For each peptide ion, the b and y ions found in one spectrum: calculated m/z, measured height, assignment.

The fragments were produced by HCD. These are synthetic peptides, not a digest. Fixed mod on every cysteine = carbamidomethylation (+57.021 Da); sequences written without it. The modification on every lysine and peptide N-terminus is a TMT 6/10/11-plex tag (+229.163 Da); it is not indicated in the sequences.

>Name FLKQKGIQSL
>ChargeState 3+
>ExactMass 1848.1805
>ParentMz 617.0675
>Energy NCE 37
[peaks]
- peak 736.982 100 y9++
- peak 377.239 65 b1+
- peak 680.440 41 y8++
- peak 752.005 41 b7++
- peak 219.134 35 y2+
- peak 424.294 35 b3++
- peak 490.323 35 b2+
- peak 695.463 35 b6++
- peak 132.102 29 y1+
- peak 666.952 29 b5++
- peak 488.323 24 b4++
- peak 816.034 24 b8++
- peak 1002.615 24 y7+
- peak 874.556 18 y6+
- peak 347.193 12 y3+
//

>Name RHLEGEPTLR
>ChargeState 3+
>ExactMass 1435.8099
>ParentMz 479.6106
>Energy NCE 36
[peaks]
- peak 175.119 100 y1+
- peak 486.303 98 y4+
- peak 476.264 91 b6++
- peak 672.367 69 y6+
- peak 575.314 52 b8++
- peak 801.410 45 y7+
- peak 524.790 39 b7++
- peak 383.232 29 b4++
- peak 914.494 19 y8+
- peak 386.271 18 b1+
- peak 631.856 17 b9++
- peak 243.655 16 y4++
- peak 411.743 16 b5++
- peak 262.169 13 b2++
- peak 951.521 13 b6+
- peak 389.251 10 y3+
- peak 526.280 10 y9++
- peak 193.639 9 b1++
- peak 1051.553 9 y9+
- peak 615.346 8 y5+
- peak 288.203 7 y2+
- peak 318.711 7 b3++
- peak 523.330 3 b2+
- peak 1149.621 3 b8+
- peak 401.209 2 y7++
- peak 822.478 2 b5+
//

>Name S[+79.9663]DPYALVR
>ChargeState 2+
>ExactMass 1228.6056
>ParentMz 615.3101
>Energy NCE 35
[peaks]
- peak 718.425 100 y6+
- peak 175.119 47 y1+
- peak 512.195 33 b2+
- peak 397.169 9 b1+
- peak 843.349 9 b5+
- peak 956.433 8 b6+
- peak 833.452 6 y7+
- peak 274.187 5 y2+
- peak 458.309 3 y4+
- peak 772.312 3 b4+
- peak 387.271 2 y3+
- peak 621.372 1 y5+
//

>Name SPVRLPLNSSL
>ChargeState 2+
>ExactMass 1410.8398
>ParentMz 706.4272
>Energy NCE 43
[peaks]
- peak 317.202 100 b1+
- peak 1095.652 63 y10+
- peak 513.323 42 b3+
- peak 553.848 37 b8++
- peak 630.346 29 y6+
- peak 219.134 27 y2+
- peak 132.102 21 y1+
- peak 640.880 21 b10++
- peak 597.364 18 b9++
- peak 669.424 15 b4+
- peak 440.284 13 b6++
- peak 496.826 13 b7++
- peak 743.430 10 y7+
- peak 391.758 8 b5++
- peak 899.531 8 y8+
- peak 420.209 6 y4+
- peak 782.509 6 b5+
- peak 1106.688 6 b8+
- peak 306.166 5 y3+
- peak 414.255 5 b2+
- peak 992.645 5 b7+
//

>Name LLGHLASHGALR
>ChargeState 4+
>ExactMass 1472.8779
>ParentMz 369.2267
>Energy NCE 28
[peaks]
- peak 416.262 100 y4+
- peak 513.360 81 b3+
- peak 343.254 60 b1+
- peak 325.713 43 b4++
- peak 277.164 35 y5++
- peak 412.741 35 y8++
- peak 321.182 29 y9+++
- peak 356.198 29 y7++
- peak 320.680 25 y6++
- peak 359.240 20 y3+
- peak 456.338 20 b2+
- peak 175.119 16 y1+
- peak 382.255 16 b5++
- peak 650.419 14 b4+
- peak 288.203 13 y2+
- peak 417.774 12 b6++
- peak 640.353 12 y6+
- peak 461.290 11 b7++
- peak 711.390 10 y7+
- peak 353.548 9 b8+++
- peak 553.320 9 y5+
- peak 372.556 7 b9+++
- peak 481.270 5 y9++
- peak 340.190 4 y10+++
- peak 396.235 4 b10+++
- peak 509.781 3 y10++
- peak 824.474 3 y8+
//

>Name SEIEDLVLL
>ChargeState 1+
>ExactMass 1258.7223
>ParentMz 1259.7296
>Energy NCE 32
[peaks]
- peak 803.398 100 b5+
- peak 916.482 68 b6+
- peak 1015.551 55 b7+
- peak 446.245 22 b2+
- peak 1128.635 19 b8+
- peak 688.371 16 b4+
- peak 559.329 14 b3+
- peak 317.202 5 b1+
//

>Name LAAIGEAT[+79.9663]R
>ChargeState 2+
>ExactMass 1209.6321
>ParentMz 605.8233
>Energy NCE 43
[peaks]
- peak 485.328 100 b3+
- peak 414.291 64 b2+
- peak 343.254 60 b1+
- peak 175.119 46 y1+
- peak 655.434 37 b5+
- peak 598.413 34 b4+
- peak 784.477 29 b6+
- peak 855.514 5 b7+
- peak 1036.528 3 b8+
//

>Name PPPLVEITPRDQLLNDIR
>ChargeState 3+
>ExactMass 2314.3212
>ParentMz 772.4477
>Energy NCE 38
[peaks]
- peak 288.203 100 y2+
- peak 1014.570 32 b16++
- peak 175.119 17 y1+
- peak 862.524 11 b6+
- peak 995.060 10 y17++
- peak 634.413 8 b4+
- peak 727.410 6 y12++
- peak 733.481 6 b5+
- peak 871.500 5 y7+
- peak 722.922 4 b11++
- peak 327.223 3 b1+
- peak 946.534 3 y16++
- peak 986.527 3 y8+
- peak 620.344 2 y10++
- peak 786.951 2 b12++
- peak 843.493 2 b13++
- peak 900.035 2 b14++
- peak 1071.112 2 b17++
- peak 1076.655 2 b8+
- peak 403.230 1 y3+
- peak 630.357 1 y5+
- peak 743.441 1 y6+
- peak 957.057 1 b15++
- peak 975.608 1 b7+
//

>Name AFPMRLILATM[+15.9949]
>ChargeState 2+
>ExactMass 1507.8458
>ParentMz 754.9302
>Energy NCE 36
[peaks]
- peak 301.207 100 b1+
- peak 621.883 69 b9++
- peak 672.407 69 b10++
- peak 448.276 67 b2+
- peak 586.365 52 b8++
- peak 166.053 37 y1+
- peak 267.101 35 y2+
- peak 416.739 35 b5++
- peak 529.823 35 b7++
- peak 473.281 17 b6++
- peak 676.369 11 b4+
- peak 1058.638 11 b7+
- peak 1061.585 11 y9+
- peak 1242.759 11 b9+
- peak 338.138 7 y3+
- peak 1171.722 7 b8+
- peak 417.249 6 y7++
- peak 945.554 6 b6+
- peak 1208.653 6 y10+
- peak 677.390 4 y6+
//

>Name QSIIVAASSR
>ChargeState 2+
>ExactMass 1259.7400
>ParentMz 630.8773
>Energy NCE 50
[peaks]
- peak 445.261 100 b2+
- peak 175.119 95 y1+
- peak 558.345 80 b3+
- peak 358.229 65 b1+
- peak 671.429 52 b4+
- peak 262.151 17 y2+
- peak 770.497 11 b5+
- peak 491.257 10 y5+
- peak 420.220 9 y4+
- peak 590.326 8 y6+
- peak 349.183 7 y3+
- peak 246.132 3 y5++
- peak 703.410 3 y7+
- peak 816.494 3 y8+
- peak 841.534 3 b6+
//

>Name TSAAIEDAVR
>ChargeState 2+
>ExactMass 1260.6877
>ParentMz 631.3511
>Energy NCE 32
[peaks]
- peak 917.478 100 b7+
- peak 345.224 72 y3+
- peak 988.515 41 b8+
- peak 175.119 39 y1+
- peak 560.324 38 b4+
- peak 673.408 32 b5+
- peak 931.484 31 y9+
- peak 802.451 26 b6+
- peak 1087.583 20 b9+
- peak 460.251 19 y4+
- peak 331.218 13 b1+
- peak 489.287 13 b3+
- peak 773.415 11 y7+
- peak 844.452 10 y8+
- peak 418.250 8 b2+
- peak 702.378 6 y6+
- peak 589.294 4 y5+
- peak 274.187 1 y2+
//

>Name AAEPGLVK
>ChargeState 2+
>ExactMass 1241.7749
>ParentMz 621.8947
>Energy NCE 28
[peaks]
- peak 501.287 100 b3+
- peak 742.502 70 y5+
- peak 376.276 34 y1+
- peak 301.207 27 b1+
- peak 372.244 24 b2+
- peak 475.344 10 y2+
- peak 867.514 10 b7+
- peak 942.582 10 y7+
- peak 871.545 8 y6+
- peak 768.445 6 b6+
- peak 645.450 4 y4+
- peak 371.755 3 y5++
- peak 598.340 3 b4+
- peak 655.361 3 b5+
- peak 588.428 2 y3+
//

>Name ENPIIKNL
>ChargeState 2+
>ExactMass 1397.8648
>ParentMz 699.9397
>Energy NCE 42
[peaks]
- peak 359.213 100 b1+
- peak 683.393 49 b4+
- peak 473.256 46 b2+
- peak 603.403 36 y3+
- peak 796.477 24 b5+
- peak 926.624 24 y6+
- peak 570.308 22 b3+
- peak 716.487 22 y4+
- peak 577.371 9 b6++
- peak 634.392 6 b7++
- peak 829.571 4 y5+
//